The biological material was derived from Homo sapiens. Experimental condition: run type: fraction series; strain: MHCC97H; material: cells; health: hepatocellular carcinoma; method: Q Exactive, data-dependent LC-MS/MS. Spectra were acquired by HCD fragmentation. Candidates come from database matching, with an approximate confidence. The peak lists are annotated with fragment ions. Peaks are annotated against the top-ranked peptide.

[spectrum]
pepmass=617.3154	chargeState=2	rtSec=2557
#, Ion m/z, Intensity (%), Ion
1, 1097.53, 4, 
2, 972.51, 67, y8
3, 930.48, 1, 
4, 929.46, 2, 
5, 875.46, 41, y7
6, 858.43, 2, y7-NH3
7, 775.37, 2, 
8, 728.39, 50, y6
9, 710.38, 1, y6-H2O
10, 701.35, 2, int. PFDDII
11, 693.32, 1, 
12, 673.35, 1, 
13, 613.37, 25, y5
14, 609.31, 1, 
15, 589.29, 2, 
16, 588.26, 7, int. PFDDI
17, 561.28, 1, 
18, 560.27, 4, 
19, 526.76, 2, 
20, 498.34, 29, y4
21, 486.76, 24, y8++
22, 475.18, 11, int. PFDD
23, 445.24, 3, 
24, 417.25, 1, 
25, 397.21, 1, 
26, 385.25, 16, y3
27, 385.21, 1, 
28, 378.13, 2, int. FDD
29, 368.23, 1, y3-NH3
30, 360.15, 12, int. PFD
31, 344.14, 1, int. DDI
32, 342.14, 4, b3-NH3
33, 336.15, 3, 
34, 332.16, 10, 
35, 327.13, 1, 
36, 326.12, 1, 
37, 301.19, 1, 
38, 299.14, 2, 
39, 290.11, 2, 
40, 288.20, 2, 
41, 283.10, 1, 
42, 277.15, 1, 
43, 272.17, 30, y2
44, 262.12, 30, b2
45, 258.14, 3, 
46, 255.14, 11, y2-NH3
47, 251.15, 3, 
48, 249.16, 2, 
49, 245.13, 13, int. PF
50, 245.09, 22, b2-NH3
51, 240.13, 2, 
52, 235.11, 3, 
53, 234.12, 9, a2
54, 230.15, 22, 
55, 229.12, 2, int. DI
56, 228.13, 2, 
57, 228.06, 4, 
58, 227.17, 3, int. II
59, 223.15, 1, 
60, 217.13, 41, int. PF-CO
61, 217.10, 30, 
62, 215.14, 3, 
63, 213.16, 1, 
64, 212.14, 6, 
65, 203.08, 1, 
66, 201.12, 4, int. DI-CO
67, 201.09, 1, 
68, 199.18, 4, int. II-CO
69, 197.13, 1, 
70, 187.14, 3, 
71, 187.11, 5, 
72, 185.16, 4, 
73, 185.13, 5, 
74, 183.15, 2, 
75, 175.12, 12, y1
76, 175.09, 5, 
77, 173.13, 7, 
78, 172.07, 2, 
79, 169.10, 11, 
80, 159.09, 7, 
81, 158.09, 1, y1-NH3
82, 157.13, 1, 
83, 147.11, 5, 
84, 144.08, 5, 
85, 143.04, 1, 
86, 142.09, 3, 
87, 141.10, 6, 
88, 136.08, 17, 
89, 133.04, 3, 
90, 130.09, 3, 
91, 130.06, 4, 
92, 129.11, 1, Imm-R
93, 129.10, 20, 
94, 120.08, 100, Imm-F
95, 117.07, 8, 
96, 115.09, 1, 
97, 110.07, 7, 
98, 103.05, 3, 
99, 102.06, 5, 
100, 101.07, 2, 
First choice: FNPFDDIIPR
Confidence: 0.99
Lower-ranked matches: n/a
Theoretical neutral mass: 1232.6190 Da | Protein: Spliceosome-associated protein CWC27 homolog (CWC27, Q6UX04) | Location: 168-177